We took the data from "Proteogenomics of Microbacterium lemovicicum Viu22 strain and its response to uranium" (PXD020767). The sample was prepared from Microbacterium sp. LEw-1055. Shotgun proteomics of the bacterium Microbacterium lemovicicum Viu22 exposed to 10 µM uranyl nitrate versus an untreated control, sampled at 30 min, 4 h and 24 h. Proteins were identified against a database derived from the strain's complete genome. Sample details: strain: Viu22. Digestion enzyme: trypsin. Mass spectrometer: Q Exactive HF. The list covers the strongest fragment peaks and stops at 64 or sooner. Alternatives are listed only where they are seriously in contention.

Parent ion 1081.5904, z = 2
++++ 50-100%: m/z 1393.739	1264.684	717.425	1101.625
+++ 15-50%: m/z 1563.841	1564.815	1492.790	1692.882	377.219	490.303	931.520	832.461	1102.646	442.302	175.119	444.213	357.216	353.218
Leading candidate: ILSGVEAVEYGLVDQVLTTR
Probability correct: 0.99
Chemical formula: C96H160N24O32; Calculated monoisotopic mass: 2161.1630 Da; Precursor error: +1.5 ppm; Share of listed intensity explained: 87%; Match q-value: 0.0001; Measured neutral mass: 2161.166 Da; Order not fixed by the main ion series: I1-V5, G11-L12, Q15-V16
Assignments: {"y1": 175.119, "b4-H2O": 353.218, "internal LSGV": 357.216, "y3": 377.219, "y4": 490.303, "y6": 717.425, "y7": 832.461, "y8": 931.520, "y10": 1101.625, "y11": 1264.684, "y12": 1393.739, "y13": 1492.790, "y14": 1563.841, "y15": 1692.882}